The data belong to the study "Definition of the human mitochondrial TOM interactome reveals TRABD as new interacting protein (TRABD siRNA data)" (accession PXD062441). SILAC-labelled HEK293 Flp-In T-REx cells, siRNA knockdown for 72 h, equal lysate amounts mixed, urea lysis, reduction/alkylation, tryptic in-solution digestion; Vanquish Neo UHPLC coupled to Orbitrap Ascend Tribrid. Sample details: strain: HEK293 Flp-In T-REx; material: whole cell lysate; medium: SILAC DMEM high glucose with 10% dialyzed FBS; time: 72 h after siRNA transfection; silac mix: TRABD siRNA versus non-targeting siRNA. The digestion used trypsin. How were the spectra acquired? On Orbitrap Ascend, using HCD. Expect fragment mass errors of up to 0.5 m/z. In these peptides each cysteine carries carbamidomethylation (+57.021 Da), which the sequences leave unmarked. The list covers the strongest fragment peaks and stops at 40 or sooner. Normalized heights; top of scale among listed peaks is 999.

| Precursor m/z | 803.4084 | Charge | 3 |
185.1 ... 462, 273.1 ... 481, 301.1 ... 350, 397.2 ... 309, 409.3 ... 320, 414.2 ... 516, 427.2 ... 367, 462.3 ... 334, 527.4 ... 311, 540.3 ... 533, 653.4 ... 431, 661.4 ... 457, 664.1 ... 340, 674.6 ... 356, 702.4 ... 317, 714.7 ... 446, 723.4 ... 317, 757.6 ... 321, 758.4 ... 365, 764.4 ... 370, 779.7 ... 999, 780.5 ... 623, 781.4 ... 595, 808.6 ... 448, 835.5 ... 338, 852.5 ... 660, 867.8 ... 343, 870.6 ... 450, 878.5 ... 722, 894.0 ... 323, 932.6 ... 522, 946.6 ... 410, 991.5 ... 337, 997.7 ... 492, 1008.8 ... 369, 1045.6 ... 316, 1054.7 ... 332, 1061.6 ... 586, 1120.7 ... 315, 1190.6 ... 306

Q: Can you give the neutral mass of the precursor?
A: Computed: 2407.203 Da. Method: (m/z − 1.00728) × 3.

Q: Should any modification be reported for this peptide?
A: Yes. Modification list: a heavy SILAC label on R21.

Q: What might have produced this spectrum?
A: NWLLFACHATNEVAQLIQGGR(+10)
Estimated confidence: 99%
Runners-up: none found

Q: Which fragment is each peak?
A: 185.1 y1+; 427.2 y4+; 540.3 y5+; 653.4 y6+; 781.4 y7+; 852.5 y8+; 867.8 y16++; 1054.7 y19++; 301.1 b2+; 414.2 b3+; 527.4 b4+; 878.5 b15++; 991.5 b17++; 409.3 y4-H2O+; 273.1 a2+

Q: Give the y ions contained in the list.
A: y1, y4, y5, y6, y7, y8, y16 and y19.

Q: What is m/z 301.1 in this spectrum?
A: m/z 301.1 is due to b2+, that is, the first 2 residues (NW), charge 1+.